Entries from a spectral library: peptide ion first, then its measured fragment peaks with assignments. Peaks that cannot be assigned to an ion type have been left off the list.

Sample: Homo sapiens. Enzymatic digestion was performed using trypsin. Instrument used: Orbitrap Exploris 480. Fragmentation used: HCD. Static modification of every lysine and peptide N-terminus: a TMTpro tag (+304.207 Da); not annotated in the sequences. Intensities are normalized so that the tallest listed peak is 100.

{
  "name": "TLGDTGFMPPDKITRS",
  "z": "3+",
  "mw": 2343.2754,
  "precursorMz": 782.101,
  "peaks": [[112.087,12,"imm R-NH3"],[120.081,100,"imm F"],[305.214,61,"whole tag"],[363.200,7,"y3+"],[406.262,36,"b1+"],[454.796,11,"y5++"],[519.346,17,"b2+"],[576.368,9,"b3+"],[609.363,32,"y8++"],[691.391,25,"b4+"],[849.462,56,"b6+"],[908.586,27,"y5+"],[968.538,15,"a7+"],[996.531,41,"b7+"],[1023.613,8,"y6+"],[1120.664,27,"y7+"],[1127.570,12,"b8+"],[1200.693,14,"y8-NH3+"],[1217.718,64,"y8+"],[1348.762,20,"y9+"],[1552.849,13,"y11+"],[1653.898,8,"y12+"],[1825.949,8,"y14+"]]
}
Estimated probability: 0.99